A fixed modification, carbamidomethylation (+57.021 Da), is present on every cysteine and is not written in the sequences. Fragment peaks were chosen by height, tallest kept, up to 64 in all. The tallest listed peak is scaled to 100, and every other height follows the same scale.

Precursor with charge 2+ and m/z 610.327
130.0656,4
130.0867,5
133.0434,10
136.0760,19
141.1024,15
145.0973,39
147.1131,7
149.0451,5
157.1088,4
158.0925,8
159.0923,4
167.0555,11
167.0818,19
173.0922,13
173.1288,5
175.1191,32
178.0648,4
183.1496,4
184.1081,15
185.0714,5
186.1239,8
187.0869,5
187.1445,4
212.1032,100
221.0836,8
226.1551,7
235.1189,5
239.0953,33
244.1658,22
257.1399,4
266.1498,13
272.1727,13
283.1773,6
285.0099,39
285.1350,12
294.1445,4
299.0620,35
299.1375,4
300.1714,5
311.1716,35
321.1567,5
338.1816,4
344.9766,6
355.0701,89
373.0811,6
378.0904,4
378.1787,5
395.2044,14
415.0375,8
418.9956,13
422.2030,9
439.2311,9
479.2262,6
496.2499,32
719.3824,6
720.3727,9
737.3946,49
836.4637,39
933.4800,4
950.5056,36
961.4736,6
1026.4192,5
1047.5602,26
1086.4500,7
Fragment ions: 737.3946 -> y6, 836.4637 -> y7, 145.0973 -> a2, 950.5056 -> y8, 311.1716 -> internal-PNV, 496.2499 -> y4, 175.1191 -> y1, 1047.5602 -> y9, 136.0760 -> imm Y, 395.2044 -> y3, 173.0922 -> b2, 439.2311 -> internal-PNVQ, 720.3727 -> y6-NH3, 158.0925 -> y1-NH3, 479.2262 -> y4-NH3, 719.3824 -> y6-H2O, 321.1567 -> y2-NH3, 378.1787 -> y3-NH3, 933.4800 -> y8-NH3, 157.1088 -> y1-H2O, 338.1816 -> y2
Likeliest peptide: TAPNVQLTGYR, high
Modifications: none
Monoisotopic mass: 1218.6357 Da
Intensity explained: 40%
Cleavages seen: 8 of 10
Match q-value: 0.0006
Organism: Equus caballus
Measured neutral mass: 1218.639 Da
Peptide ends: one end was not made by the enzyme
Order not shown by the fragments: T1-A2, Q6-L7

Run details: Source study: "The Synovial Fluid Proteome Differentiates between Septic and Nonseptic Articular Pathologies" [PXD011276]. The sample comes from Equus caballus. Experimental condition: material: synovial fluid; health: osteochondrosis; extract: ProteoMiner low-abundance protein enrichment, on-bead tryptic digest. Proteins were cut into peptides with trypsin. Recorded on Q Exactive.